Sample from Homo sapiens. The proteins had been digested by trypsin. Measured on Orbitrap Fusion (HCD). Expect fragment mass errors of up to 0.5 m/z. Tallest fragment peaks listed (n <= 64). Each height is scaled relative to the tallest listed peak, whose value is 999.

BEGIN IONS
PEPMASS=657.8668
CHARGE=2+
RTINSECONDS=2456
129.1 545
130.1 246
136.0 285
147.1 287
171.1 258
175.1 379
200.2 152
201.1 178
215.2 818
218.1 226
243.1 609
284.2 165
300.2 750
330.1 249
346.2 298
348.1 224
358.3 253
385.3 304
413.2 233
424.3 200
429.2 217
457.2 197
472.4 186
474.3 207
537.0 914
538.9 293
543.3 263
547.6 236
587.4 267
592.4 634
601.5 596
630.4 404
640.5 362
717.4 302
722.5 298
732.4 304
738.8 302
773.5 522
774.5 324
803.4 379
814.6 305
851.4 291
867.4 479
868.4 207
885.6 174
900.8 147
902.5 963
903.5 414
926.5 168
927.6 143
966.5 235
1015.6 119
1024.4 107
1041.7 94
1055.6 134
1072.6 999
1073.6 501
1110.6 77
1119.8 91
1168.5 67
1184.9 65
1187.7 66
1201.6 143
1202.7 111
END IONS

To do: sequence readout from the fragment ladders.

Charge 2+ and m/z 657.8668 put the neutral mass of the precursor at 1313.719 Da.

We read the y series from the C-terminus, starting from water plus a proton (19.018):
y1 147.1: +128.1 = K/Q
y2 218.1: +71.0 = A
y3 346.2: +128.1 = K/Q
y4 474.3: +128.1 = K/Q
y5 587.4: +113.1 = L/I
y 773.5: +186.1 = a gap, perhaps W, or A + D, or E + G, or S + V
y 902.5: +129.0 = E
y 1015.6: +113.1 = L/I
y 1072.6: +57.0 = G
y 1201.6: +129.0 = E
Interval from the last y ion to the full peptide (MH+): 113.1 = L/I

b series | from N-terminus | start H+ (1.007):
b2 243.1: +242.1 = a gap, perhaps E + L/I, or K/Q + N
b3 300.2: +57.1 = G
b4 413.2: +113.0 = L/I
b 1168.5: +755.3 = an unresolved gap
From the end of the b ladder to the whole peptide (MH+, less water): 128.2 = K/Q

Combined: LEGLE(186.1 Da)L(K/Q)(K/Q)A(K/Q). These steps give only the mass of each gap. L stands for leucine or isoleucine, which have the same mass.

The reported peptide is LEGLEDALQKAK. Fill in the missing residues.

DA weighs 186.064, for the gap of 186.1.
The peptide's calculated mass is 1313.719 Da.

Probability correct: 0.99
Assignments: y(1)-H2O 129.1, y(1) 147.1, y(2)-H2O 200.2, y(2)-NH3 201.1, a(2) 215.2, y(2) 218.1, b(2) 243.1, b(3) 300.2, y(3) 346.2, a(4) 385.3, b(4) 413.2, y(4)-NH3 457.2, y(4) 474.3, y(10)^2 537.0, y(5) 587.4, y(11)^2 601.5, y(7) 773.5, y(7) isotope 774.5, y(8)-NH3 885.6, y(8) 902.5, y(8) isotope 903.5, y(9) 1015.6, y(10)-NH3 1055.6, y(10) 1072.6, y(10) isotope 1073.6, b(11) 1168.5, y(11) 1201.6, y(11) isotope 1202.7